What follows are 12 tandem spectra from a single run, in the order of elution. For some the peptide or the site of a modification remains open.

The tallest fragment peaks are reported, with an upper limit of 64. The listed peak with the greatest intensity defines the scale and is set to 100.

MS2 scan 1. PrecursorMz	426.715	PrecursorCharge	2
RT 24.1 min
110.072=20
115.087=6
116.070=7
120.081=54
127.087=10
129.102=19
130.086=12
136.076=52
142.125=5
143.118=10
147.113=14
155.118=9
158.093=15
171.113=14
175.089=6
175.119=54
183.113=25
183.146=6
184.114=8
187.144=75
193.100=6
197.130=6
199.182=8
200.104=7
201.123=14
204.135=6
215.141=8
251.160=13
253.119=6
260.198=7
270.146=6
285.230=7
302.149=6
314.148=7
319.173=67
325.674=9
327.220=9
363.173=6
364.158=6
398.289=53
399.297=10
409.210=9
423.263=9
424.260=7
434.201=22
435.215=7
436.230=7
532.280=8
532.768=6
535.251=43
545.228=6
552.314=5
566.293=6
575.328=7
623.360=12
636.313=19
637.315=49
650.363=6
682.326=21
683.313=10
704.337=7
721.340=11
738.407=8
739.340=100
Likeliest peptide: IGFTDGSR 99%
What each peak is: 120.08 imm. F, 143.12 a2, 158.09 y1-NH3, 171.11 b2, 175.12 y1, 302.15 y3-NH3, 319.17 y3, 434.20 y4, 535.25 y5, 739.34 y7

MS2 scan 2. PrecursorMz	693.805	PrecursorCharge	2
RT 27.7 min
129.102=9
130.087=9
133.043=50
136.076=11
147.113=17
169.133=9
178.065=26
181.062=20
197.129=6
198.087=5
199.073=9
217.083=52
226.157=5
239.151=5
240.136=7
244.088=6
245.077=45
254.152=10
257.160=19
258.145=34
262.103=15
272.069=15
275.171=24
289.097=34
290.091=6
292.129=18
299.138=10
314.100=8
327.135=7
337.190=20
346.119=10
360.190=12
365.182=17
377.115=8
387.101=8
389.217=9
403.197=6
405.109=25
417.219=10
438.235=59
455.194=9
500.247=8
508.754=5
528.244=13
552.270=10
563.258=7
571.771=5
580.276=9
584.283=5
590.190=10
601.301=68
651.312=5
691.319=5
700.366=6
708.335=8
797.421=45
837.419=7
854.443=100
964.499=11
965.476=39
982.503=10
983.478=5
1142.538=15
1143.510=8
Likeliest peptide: DEC[Carbamidomethyl]QGPVYYQK 99%
What each peak is: 129.10 y1-H2O, 130.09 y1-NH3, 133.04 imm. C(cam), 136.08 imm. Y, 147.11 y1, 169.13 int. PV-CO, 197.13 int. PV, 217.08 a2, 245.08 b2, 254.15 int. GPV, 257.16 y2-H2O, 258.15 y2-NH3, 275.17 y2, 289.10 int. C[Carbamidomethyl]Q, 292.13 int. YQ, 299.14 int. YY-CO, 327.14 int. YY, 346.12 int. C[Carbamidomethyl]QG, 360.19 int. PVY, 377.12 a3, 387.10 b3-H2O, 405.11 b3, 438.24 y3, 455.19 int. YYQ, 563.26 y9-NH3++, 571.77 y9++, 590.19 b5, 601.30 y4, 651.31 int. PVYYQ, 700.37 y5, 797.42 y6, 837.42 y7-NH3, 854.44 y7, 965.48 y8-NH3, 982.50 y8, 1142.54 y9

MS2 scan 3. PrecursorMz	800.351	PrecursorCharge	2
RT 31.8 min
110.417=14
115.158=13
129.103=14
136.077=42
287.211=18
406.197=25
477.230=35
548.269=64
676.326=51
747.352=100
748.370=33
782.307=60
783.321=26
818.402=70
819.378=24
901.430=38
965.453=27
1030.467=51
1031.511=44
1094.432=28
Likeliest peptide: VADGYEM[Oxidation]AAQAAC[Carbamidomethyl]AR 90%
What each peak is: 136.08 imm. Y, 406.20 y3, 477.23 y4, 548.27 y5, 676.33 y6, 747.35 y7, 782.31 b7, 818.40 y8, 965.45 y9

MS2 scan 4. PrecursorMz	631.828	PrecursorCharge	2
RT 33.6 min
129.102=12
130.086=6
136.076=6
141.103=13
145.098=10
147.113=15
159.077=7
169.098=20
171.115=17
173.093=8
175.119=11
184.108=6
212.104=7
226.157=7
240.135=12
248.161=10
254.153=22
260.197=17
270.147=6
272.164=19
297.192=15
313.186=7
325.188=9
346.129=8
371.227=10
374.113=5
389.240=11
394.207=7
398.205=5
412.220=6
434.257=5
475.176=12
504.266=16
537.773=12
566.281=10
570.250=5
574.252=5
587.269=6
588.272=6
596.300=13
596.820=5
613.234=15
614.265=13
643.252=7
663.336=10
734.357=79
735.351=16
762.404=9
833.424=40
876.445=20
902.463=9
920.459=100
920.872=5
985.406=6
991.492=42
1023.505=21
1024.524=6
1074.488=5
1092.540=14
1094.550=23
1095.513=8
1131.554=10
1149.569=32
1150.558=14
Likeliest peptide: LGTASVTEDELK 99%
What each peak is: 129.10 y1-H2O, 130.09 y1-NH3, 145.10 int. TA-CO, 147.11 y1, 159.08 int. GT, 171.12 b2, 173.09 int. TA, 254.15 b3-H2O, 260.20 y2, 272.16 b3, 325.19 b4-H2O, 371.23 y3-H2O, 389.24 y3, 412.22 b5-H2O, 504.27 y4, 537.77 y10-H2O++, 566.28 y11-H2O++, 734.36 y6, 833.42 y7, 920.46 y8, 991.49 y9, 1092.54 y10, 1131.55 y11-H2O, 1149.57 y11

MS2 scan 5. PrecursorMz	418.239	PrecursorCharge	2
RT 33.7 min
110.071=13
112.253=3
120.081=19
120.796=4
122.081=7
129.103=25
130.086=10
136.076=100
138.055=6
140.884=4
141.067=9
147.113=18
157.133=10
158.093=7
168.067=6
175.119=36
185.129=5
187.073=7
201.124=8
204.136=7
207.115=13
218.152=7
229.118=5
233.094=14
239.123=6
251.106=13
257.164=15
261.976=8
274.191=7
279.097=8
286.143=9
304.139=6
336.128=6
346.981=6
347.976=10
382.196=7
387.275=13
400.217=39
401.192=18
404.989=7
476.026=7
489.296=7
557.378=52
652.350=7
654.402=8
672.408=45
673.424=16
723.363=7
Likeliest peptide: YDGLIVR 95%
What each peak is: 136.08 imm. Y, 158.09 y1-NH3, 175.12 y1, 251.11 a2, 257.16 y2-NH3, 274.19 y2, 279.10 b2, 286.14 int. DGL, 387.28 y3, 557.38 y5, 654.40 y6-H2O, 672.41 y6

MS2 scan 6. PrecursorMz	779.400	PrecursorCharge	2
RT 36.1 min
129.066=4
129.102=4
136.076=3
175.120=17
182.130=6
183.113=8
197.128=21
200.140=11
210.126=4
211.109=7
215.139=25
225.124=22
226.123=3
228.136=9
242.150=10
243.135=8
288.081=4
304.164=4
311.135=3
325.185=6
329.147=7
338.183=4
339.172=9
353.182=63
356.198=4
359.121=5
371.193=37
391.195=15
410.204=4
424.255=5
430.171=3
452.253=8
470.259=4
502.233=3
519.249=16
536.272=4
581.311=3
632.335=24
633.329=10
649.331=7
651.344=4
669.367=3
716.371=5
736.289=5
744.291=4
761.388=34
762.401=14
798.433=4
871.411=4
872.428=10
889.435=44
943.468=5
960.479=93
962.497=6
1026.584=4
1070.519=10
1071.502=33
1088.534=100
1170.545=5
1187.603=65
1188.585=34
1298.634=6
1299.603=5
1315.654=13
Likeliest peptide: ELQVQAQELQSER 99%
What each peak is: 175.12 y1, 200.14 int. QV-CO, 215.14 a2, 225.12 b2-H2O, 228.14 int. QV, 242.15 int. LQ, 243.14 b2, 304.16 y2, 311.14 int. AQE-H2O, 329.15 int. AQE, 353.18 b3-H2O, 371.19 b3, 391.20 y3, 452.25 b4-H2O, 470.26 b4, 502.23 y4-NH3, 519.25 y4, 632.34 y5, 649.33 y11-H2O++, 651.34 b6-H2O, 669.37 b6, 761.39 y6, 871.41 y7-H2O, 872.43 y7-NH3, 889.44 y7, 960.48 y8, 1070.52 y9-H2O, 1071.50 y9-NH3, 1088.53 y9, 1187.60 y10, 1298.63 y11-NH3, 1315.65 y11

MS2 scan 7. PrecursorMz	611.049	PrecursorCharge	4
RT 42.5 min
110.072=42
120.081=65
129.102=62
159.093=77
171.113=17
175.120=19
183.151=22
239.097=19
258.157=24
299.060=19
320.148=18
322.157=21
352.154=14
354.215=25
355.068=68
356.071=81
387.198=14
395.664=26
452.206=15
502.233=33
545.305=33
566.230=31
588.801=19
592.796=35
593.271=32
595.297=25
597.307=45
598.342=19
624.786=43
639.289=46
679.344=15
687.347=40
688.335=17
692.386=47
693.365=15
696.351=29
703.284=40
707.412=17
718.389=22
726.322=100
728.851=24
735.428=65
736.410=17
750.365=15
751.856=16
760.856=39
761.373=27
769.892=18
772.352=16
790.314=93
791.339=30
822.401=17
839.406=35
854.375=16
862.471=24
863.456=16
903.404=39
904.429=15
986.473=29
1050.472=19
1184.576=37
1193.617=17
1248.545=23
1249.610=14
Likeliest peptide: KVEQLHWGGGTPTFISHDEM[Oxidation]R 99%
What each peak is: 110.07 imm. H, 120.08 imm. F, 159.09 imm. W, 175.12 y1, 258.16 y2-CH4SO, 322.16 y2, 387.20 y3-CH4SO, 395.66 y6++, 452.21 y7++, 566.23 y4, 588.80 b11-NH3++, 597.31 b11++, 624.79 y10++, 639.29 y5-CH4SO, 687.35 b13-H2O++, 696.35 b13++, 703.28 y5, 718.39 b6-NH3, 726.32 y6-CH4SO, 728.85 y14-CH4SO++, 735.43 b6, 760.86 y14++, 761.37 b14-NH3++, 769.89 b14++, 790.31 y6, 839.41 y7-CH4SO, 903.40 y7, 986.47 y8-CH4SO, 1050.47 y8, 1184.58 y10-CH4SO, 1193.62 b11, 1248.55 y10

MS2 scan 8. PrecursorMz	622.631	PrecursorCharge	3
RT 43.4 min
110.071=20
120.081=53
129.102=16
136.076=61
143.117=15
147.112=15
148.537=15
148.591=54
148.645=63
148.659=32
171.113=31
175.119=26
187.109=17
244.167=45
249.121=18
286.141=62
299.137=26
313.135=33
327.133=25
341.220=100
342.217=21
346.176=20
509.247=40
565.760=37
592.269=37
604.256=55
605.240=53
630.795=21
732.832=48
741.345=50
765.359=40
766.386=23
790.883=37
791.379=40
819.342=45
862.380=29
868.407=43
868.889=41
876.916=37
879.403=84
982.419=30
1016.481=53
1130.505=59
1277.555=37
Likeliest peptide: IGDVGFFNHNQQNGYR 99%
What each peak is: 110.07 imm. H, 120.08 imm. F, 136.08 imm. Y, 143.12 a2, 171.11 b2, 175.12 y1, 286.14 b3, 509.25 y4, 565.76 y9++, 732.83 y12-NH3++, 741.35 y12++, 765.36 y6, 790.88 y13++, 791.38 y13++ M+1, 862.38 y7-NH3, 879.40 y7, 1016.48 y8, 1130.51 y9, 1277.56 y10

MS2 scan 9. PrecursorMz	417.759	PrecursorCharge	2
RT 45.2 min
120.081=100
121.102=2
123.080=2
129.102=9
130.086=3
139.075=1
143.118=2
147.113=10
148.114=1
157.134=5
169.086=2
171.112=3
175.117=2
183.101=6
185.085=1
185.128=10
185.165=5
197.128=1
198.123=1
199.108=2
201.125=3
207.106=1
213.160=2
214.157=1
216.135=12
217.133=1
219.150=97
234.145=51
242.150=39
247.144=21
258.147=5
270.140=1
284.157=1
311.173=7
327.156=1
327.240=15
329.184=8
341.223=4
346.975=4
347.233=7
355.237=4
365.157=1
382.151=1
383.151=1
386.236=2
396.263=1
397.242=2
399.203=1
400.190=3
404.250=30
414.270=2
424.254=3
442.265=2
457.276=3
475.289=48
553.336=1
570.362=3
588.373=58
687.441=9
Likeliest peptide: FVIAGLSK 50%; FVLAGLSK 50%
Leucine and isoleucine cannot be told apart here.
What each peak is for the leading candidate: 120.08 imm. F, 129.10 y1-H2O, 130.09 y1-NH3, 143.12 int. GL-CO, 147.11 y1, 148.11 y1 M+1, 157.13 int. IA-CO, 171.11 int. GL, 185.13 int. IA, 185.17 int. VI-CO, 201.13 int. LS, 213.16 int. VI, 216.14 y2-H2O, 219.15 a2, 234.15 y2, 242.15 int. IAG, 247.14 b2, 258.15 int. GLS, 329.18 int. AGLS, 347.23 y3, 355.24 int. IAGL, 386.24 y4-H2O, 404.25 y4, 457.28 y5-H2O, 475.29 y5, 570.36 y6-H2O, 588.37 y6, 687.44 y7

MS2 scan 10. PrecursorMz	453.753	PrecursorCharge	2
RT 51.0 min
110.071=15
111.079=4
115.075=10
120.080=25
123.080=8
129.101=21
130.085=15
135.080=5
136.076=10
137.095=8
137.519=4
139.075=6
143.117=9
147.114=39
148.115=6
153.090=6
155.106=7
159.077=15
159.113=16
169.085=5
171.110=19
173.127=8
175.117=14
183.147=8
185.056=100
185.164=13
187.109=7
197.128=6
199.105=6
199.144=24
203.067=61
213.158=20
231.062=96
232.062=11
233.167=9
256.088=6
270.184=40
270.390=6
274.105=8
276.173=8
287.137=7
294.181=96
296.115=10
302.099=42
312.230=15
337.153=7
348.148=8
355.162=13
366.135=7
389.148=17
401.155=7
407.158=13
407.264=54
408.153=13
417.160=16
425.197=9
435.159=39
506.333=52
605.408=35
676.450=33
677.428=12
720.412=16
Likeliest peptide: DDAVVLFK 99%
What each peak is: 120.08 imm. F, 129.10 y1-H2O, 130.09 y1-NH3, 147.11 y1, 185.16 int. VL-CO, 199.14 int. VV, 203.07 a2, 213.16 int. VL, 231.06 b2, 270.18 int. AVV, 274.11 a3, 276.17 y2-H2O, 294.18 y2, 302.10 b3, 312.23 int. VVL, 407.26 y3, 506.33 y4, 605.41 y5, 676.45 y6

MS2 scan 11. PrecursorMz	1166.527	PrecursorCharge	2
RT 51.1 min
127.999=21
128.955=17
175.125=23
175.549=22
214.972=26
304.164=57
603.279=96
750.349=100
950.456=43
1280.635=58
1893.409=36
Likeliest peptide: ATITNM[Oxidation]GAEM[Oxidation]GATTSIFPSDER 60%
What each peak is: 304.16 y2, 603.28 y5, 750.35 y6

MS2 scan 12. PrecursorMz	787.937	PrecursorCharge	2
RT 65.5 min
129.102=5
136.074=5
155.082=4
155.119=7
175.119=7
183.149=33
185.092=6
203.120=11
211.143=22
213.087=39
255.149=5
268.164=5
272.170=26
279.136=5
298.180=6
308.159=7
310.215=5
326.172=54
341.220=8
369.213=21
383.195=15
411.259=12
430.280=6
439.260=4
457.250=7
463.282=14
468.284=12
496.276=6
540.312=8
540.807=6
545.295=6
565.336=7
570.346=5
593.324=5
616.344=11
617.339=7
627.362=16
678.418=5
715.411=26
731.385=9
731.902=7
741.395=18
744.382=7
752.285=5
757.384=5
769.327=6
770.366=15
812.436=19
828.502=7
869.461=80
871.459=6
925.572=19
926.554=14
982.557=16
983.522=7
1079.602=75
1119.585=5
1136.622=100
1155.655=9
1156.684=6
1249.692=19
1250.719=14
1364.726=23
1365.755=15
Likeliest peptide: LPDLGPIGANGLANPR 99%
What each peak is: 155.08 int. GP, 175.12 y1, 183.15 a2, 185.09 int. PD-CO, 211.14 b2, 213.09 int. PD, 255.15 y2-NH3, 268.16 int. LGP, 272.17 y2, 298.18 a3, 308.16 b3-H2O, 326.17 b3, 383.20 int. PDLG, 411.26 a4, 439.26 b4, 457.25 y4, 468.28 a5, 496.28 b5, 540.31 y11++, 565.34 a6, 570.35 y5, 593.32 b6, 627.36 y6, 731.39 y15++, 741.40 y7, 812.44 y8, 869.46 y9, 982.56 y10, 1079.60 y11, 1119.59 y12-NH3, 1136.62 y12, 1249.69 y13, 1364.73 y14

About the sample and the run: Sample conditions: organism: Paraescarpia echinospica with endosymbiont; material: trophosome; setting: deep-sea cold seep. Digest: trypsin. Acquired on LTQ Orbitrap.